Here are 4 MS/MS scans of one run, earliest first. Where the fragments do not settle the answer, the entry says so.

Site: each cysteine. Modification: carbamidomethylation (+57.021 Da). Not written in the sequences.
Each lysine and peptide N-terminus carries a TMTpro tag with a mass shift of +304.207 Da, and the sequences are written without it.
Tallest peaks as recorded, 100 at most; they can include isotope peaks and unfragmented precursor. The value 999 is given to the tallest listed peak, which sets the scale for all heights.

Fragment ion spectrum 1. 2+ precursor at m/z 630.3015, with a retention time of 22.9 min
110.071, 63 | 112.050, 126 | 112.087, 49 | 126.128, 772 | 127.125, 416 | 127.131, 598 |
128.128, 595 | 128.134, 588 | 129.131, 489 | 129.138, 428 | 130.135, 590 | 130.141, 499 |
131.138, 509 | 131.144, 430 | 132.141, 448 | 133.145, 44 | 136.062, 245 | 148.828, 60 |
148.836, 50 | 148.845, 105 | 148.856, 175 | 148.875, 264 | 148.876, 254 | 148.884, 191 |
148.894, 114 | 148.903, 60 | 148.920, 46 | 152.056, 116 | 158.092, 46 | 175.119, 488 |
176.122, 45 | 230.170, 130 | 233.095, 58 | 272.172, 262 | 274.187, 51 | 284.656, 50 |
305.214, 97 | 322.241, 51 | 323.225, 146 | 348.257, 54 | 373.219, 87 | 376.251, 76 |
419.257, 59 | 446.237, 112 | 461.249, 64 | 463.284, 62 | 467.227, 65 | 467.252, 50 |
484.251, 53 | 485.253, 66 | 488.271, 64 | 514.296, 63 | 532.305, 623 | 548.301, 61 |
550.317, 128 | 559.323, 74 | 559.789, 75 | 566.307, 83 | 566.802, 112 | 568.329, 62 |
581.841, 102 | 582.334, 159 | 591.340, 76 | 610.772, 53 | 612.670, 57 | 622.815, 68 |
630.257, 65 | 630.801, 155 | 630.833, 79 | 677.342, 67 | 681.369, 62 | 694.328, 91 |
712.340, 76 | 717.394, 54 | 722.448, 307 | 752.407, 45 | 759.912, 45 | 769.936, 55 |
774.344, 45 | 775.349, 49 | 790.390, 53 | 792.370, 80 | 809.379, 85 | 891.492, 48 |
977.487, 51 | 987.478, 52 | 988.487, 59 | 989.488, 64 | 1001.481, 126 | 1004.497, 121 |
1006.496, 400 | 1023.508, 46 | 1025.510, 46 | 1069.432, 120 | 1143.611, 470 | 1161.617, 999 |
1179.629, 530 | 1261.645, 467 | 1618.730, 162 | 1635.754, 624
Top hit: ASSPS(+79.97)PSSR - 0.80; or ASS(+79.97)PSPSSR - 0.10
Matched peaks (best match): 112.09 (imm. R-NH3), 126.13 (reporter), 127.13 (reporter), 127.13 (reporter), 128.13 (reporter), 128.13 (reporter), 129.13 (reporter), 129.14 (reporter), 130.14 (reporter), 130.14 (reporter), 131.14 (reporter), 131.14 (reporter), 132.14 (reporter), 133.15 (reporter), 158.09 (y1-NH3), 175.12 (y1), 176.12 (y1 iso1), 305.21 (intact tag), 348.26 (a1), 376.25 (b1), 446.24 (y4), 463.28 (b2), 532.31 (b3-H2O), 550.32 (b3)

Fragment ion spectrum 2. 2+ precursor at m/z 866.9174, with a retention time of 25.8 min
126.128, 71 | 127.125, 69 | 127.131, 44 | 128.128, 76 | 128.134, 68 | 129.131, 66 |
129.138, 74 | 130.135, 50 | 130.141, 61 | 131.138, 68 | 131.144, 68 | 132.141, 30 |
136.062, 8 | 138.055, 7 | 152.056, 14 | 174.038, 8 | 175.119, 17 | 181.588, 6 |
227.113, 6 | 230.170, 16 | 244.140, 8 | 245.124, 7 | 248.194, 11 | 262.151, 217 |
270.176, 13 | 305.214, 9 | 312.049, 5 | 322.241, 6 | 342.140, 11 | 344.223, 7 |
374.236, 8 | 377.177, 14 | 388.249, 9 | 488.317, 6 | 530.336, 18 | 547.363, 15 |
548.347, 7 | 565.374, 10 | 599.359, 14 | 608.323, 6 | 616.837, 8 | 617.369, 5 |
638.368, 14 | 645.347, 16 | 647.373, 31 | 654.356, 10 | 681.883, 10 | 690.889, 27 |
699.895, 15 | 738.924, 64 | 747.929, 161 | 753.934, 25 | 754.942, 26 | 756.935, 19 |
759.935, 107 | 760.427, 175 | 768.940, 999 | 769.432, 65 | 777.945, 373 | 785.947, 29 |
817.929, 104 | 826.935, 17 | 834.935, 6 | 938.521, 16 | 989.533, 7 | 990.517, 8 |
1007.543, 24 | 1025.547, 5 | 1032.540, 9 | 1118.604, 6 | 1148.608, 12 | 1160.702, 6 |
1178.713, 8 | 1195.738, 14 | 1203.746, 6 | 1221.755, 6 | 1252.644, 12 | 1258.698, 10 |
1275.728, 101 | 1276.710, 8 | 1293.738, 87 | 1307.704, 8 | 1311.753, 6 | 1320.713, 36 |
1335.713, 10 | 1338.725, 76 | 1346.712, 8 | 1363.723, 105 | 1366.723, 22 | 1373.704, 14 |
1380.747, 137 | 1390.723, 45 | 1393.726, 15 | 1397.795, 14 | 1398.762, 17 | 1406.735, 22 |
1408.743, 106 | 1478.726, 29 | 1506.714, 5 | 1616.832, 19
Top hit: S(+79.97)RS(+79.97)KEDSR - 0.90
Intensity explained: 26%
Matched peaks: 126.13 (reporter), 127.13 (reporter), 127.13 (reporter), 128.13 (reporter), 128.13 (reporter), 129.13 (reporter), 129.14 (reporter), 130.14 (reporter), 130.14 (reporter), 131.14 (reporter), 131.14 (reporter), 132.14 (reporter), 175.12 (y1), 244.14 (y2-H2O), 245.12 (y2-NH3), 262.15 (y2), 305.21 (intact tag), 377.18 (y3), 530.34 (b2-H3PO4), 817.93 (p-H3PO4++), 938.52 (y5), 1007.54 (y6-H3PO4), 1258.70 (b5-H3PO4), 1373.70 (b6-H3PO4)

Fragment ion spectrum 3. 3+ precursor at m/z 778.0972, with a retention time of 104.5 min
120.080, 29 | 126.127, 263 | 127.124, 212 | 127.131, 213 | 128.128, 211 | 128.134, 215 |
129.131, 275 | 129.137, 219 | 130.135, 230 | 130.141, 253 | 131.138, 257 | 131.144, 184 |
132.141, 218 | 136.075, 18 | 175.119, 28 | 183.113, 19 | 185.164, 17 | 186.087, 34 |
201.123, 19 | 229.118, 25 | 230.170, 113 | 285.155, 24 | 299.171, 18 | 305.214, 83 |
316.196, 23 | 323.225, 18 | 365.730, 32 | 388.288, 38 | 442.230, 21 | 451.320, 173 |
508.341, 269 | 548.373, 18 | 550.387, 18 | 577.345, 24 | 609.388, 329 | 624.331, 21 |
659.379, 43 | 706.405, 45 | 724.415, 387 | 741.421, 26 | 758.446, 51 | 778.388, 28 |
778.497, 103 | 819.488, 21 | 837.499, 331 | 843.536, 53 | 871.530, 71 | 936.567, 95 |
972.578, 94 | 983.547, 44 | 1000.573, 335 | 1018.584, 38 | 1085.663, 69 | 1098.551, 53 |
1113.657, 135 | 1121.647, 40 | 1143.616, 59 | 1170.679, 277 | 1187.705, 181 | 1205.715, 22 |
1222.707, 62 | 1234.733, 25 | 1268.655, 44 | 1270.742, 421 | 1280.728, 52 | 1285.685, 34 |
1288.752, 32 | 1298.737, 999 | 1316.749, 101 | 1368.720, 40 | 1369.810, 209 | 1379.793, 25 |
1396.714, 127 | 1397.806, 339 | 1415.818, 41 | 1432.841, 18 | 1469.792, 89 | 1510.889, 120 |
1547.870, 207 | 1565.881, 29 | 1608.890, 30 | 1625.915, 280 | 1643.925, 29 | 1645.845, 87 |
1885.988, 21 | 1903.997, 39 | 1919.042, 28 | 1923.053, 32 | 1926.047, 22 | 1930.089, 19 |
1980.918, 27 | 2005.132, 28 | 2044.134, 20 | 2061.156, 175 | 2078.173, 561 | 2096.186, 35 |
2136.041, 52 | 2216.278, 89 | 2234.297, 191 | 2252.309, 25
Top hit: S(+79.97)REVLELGQVLDTGK - 0.99
Intensity explained: 66%
Matched peaks: 126.13 (reporter), 127.12 (reporter), 127.13 (reporter), 128.13 (reporter), 128.13 (reporter), 129.13 (reporter), 129.14 (reporter), 130.14 (reporter), 130.14 (reporter), 131.14 (reporter), 131.14 (reporter), 132.14 (reporter), 186.09 (internal GQ), 201.12 (internal EV-CO), 229.12 (internal EV), 285.16 (internal GQV), 299.17 (internal LGQ), 305.21 (intact tag), 451.32 (y1), 508.34 (y2), 609.39 (y3), 659.38 (b3-H3PO4), 706.41 (y4-H2O), 724.42 (y4), 758.45 (b4-H3PO4), 819.49 (y5-H2O), 837.50 (y5), 871.53 (b5-H3PO4), 936.57 (y6), 1000.57 (b6-H3PO4), 1098.55 (b6), 1113.66 (b7-H3PO4), 1121.65 (y8), 1170.68 (b8-H3PO4), 1234.73 (y9), 1268.66 (b8), 1298.74 (b9-H3PO4), 1368.72 (a9), 1396.71 (b9), 1397.81 (b10-H3PO4), 1510.89 (b11-H3PO4), 1625.92 (b12-H3PO4)

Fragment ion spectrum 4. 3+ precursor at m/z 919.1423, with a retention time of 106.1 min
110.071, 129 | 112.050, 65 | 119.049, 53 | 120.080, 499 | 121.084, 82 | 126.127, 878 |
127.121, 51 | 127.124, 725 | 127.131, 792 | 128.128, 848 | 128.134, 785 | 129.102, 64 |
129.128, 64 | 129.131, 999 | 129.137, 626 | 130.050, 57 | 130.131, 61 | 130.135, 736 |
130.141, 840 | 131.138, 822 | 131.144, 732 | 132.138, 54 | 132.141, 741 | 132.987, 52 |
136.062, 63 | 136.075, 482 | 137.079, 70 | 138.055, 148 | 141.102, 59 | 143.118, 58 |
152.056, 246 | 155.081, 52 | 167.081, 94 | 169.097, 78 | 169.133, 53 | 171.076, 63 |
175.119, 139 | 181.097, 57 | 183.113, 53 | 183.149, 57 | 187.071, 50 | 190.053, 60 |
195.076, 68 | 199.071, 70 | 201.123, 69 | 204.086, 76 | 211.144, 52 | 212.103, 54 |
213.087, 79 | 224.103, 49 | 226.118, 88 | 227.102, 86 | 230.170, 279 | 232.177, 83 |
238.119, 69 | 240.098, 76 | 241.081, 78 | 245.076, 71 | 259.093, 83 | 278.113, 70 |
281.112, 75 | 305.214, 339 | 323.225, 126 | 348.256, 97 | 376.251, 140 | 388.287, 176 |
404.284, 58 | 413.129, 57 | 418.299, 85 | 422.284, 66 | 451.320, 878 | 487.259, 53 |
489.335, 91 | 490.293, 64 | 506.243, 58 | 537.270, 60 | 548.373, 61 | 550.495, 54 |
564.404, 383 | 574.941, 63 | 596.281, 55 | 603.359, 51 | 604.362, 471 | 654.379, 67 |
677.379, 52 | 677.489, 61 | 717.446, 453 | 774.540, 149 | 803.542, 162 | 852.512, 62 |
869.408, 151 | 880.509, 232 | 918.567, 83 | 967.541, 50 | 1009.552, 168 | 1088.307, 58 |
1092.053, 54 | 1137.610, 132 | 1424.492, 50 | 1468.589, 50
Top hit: AIDIYEQVGTSAM(+15.99)DS(+79.97)PLLK - 0.90
Intensity explained: 71%
Matched peaks: 126.13 (reporter), 127.12 (reporter), 127.12 (reporter), 127.13 (reporter), 128.13 (reporter), 128.13 (reporter), 129.13 (reporter), 129.13 (reporter), 129.14 (reporter), 130.13 (reporter), 130.14 (reporter), 130.14 (reporter), 131.14 (reporter), 131.14 (reporter), 132.14 (reporter), 132.14 (reporter), 136.08 (imm. Y), 137.08 (imm. Y iso1), 305.21 (intact tag), 348.26 (a1), 376.25 (b1), 422.28 (y5-H3PO4++), 451.32 (y1), 489.34 (b2), 564.40 (y2), 604.36 (b3), 677.49 (y3), 717.45 (b4), 774.54 (y4), 852.51 (a5), 880.51 (b5), 1009.55 (b6), 1137.61 (b7)

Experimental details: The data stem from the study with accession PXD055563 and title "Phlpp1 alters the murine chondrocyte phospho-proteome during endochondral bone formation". Taxon: Mus musculus. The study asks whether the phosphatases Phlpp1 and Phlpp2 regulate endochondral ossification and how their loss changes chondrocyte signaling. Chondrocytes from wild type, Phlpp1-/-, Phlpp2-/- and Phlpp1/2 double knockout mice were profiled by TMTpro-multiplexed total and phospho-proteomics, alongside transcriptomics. Experimental condition: material: chondrocytes; extract: phosphopeptide enriched (Fe-NTA); fraction: 10. The enzyme used for digestion was trypsin. Instrument for these spectra: Orbitrap Fusion Lumos.